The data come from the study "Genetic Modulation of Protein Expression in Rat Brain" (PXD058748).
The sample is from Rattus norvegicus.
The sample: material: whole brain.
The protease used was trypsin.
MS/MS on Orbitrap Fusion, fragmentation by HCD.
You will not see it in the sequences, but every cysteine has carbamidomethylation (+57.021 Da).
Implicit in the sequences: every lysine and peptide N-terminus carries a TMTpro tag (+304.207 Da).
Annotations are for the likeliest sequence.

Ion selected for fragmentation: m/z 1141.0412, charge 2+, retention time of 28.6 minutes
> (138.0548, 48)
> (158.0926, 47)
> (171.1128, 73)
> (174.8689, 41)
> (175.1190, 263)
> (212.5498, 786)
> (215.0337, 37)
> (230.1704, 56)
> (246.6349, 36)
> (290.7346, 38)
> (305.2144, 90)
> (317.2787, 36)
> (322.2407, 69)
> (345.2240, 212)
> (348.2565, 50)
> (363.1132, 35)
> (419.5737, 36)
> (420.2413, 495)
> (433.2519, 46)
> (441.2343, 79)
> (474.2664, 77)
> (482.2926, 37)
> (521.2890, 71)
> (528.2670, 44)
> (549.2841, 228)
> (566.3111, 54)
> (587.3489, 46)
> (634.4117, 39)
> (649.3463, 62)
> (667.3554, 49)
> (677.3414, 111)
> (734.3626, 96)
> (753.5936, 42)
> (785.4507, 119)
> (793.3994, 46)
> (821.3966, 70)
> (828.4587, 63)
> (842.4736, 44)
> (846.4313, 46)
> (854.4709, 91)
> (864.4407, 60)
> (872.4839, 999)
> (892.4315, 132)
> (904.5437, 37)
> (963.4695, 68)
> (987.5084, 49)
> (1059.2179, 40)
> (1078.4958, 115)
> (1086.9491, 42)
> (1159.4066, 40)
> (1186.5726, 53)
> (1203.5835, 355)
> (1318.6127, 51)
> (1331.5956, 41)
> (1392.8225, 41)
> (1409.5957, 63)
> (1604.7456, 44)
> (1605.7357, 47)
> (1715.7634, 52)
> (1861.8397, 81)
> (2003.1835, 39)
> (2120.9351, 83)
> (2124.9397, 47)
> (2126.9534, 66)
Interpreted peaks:
175.1190	y1
345.2240	y3
474.2664	y4
587.3489	y5
785.4507	y7
872.4839	y8
987.5084	y9
1203.5835	y11
1318.6127	y12
1604.7456	y16
1861.8397	y18
420.2413	b1
549.2841	b2
677.3414	b3
734.3626	b4
821.3966	b5
892.4315	b6
963.4695	b7
1078.4958	b8
1409.5957	b11
158.0926	y1-NH3
854.4709	y8-H2O
1715.7634	y17-NH3
521.2890	a2
649.3463	a3
793.3994	a5
864.4407	a6
171.1128	internal AV
441.2343	internal PTIE
305.2144	tag ion
1605.7357	y16 iso1
Sequences that fit:
1. DEQGSAADSEDSPTIEAVR (0.99)
Molecular formula: C86[13C]7H150N24[15N]2O40; Theoretical neutral mass: 2280.0678 Da; Precursor mass error: +0.0 ppm; Share of listed intensity explained: 66%; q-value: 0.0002; Organism: Rattus norvegicus